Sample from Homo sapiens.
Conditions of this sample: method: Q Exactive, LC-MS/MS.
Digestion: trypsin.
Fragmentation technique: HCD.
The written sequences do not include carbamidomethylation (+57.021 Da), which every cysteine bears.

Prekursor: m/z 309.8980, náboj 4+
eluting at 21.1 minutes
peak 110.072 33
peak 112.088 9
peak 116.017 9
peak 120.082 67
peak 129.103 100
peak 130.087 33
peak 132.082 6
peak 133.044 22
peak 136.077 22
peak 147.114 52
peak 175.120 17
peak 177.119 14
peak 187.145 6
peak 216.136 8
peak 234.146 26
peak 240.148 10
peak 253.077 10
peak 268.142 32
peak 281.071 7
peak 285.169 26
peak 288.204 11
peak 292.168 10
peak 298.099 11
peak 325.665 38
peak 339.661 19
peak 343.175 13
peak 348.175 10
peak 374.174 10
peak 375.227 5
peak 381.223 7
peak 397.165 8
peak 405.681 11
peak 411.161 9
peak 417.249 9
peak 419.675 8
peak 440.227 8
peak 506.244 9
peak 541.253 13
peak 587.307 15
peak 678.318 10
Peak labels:
  147.11 y1 +K
  234.15 y2 +S
  541.25 y4 +CF
  339.66 y5(2+) +H
  419.68 y6(2+) +C
  129.10 y1-H2O
  130.09 y1-NH3
  216.14 y2-H2O
  411.16 y6-NH3(2+)
  268.14 b2-H2O
  381.22 b3-H2O
  678.32 b5-H2O
  298.10 internal CH
  110.07 imm. H
  112.09 imm. R-NH3
  120.08 imm. F
  133.04 imm. C(cam)
Proposed peptide: ERICHCFSK (0.99)
Modified residues: only the fixed ones
Theoretical neutral mass: 1235.5539 Da
Matched intensity: 62%
From protein: DnaJ homolog subfamily C member 3 (DNAJC3, Q13217)
Species: Homo sapiens
Observed mass: 1235.563 Da